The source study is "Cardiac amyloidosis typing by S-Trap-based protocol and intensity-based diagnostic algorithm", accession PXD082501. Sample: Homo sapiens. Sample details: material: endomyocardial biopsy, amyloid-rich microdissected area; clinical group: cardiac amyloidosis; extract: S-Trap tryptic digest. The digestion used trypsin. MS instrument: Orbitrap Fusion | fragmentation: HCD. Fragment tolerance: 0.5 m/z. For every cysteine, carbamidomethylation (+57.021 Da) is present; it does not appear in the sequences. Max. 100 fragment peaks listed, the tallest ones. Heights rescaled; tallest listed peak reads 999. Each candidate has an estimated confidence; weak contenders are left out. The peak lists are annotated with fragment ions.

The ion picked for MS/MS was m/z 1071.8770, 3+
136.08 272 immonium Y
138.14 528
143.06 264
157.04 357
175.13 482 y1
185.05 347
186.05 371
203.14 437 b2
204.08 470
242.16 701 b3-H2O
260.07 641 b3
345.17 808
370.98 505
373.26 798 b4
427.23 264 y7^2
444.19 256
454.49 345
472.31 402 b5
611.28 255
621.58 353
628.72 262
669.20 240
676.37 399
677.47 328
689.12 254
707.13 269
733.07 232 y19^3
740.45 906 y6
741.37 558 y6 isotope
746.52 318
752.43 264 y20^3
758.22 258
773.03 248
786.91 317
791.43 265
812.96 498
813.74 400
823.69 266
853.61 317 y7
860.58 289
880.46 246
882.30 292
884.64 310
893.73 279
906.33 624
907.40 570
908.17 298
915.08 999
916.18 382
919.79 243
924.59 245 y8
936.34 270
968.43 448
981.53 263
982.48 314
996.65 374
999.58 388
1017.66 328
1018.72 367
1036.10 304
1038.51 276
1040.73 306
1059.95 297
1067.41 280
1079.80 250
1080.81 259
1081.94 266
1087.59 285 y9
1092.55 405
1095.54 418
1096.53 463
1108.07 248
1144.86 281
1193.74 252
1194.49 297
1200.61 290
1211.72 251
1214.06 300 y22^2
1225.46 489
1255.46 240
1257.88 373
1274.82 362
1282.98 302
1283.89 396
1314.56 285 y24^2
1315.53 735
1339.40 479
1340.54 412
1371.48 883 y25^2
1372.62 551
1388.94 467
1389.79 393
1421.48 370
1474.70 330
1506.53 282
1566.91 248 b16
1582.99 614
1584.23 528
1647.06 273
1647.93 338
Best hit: TTGIVLDSGDGVTHNVPIYEGYALPHAIM[Oxidation]R isolated at M+1
How sure: 90%
Mods: oxidation on M29; Calculated mass: 3211.5972 Da; Explained intensity: 22%; Backbone bonds with an ion: 14 of 29; Residues whose order the peaks leave open: D7-S8, G9-D10, V12-V16, P17-G21, P25-M29